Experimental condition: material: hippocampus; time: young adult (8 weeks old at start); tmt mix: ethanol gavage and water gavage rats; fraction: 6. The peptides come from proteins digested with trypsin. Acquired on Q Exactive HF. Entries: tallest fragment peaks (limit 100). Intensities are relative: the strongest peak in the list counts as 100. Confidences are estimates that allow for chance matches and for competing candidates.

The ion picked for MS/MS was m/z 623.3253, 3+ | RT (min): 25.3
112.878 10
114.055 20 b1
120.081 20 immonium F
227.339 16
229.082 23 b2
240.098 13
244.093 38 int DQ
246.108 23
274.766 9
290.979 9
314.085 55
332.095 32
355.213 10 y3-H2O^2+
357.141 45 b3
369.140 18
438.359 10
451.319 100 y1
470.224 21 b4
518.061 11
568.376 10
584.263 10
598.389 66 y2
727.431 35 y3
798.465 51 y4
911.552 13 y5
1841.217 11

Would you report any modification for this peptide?
Reportable modification: yes; acetylation on the N-terminus and a TMTpro tag on K13.

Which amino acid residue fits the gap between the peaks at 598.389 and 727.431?
It works out to 129.042, which fits glutamate (E) (residue mass 129.043).

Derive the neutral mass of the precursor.
It is 1866.954 Da, since (m/z − 1.00728) × 3 gives that value.

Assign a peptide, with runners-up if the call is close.
[Acetyl]-ADQLTEEQIAEFK[TMTpro] - 99%

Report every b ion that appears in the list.
b1, b2, b3 and b4.

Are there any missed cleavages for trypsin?
No missed sites.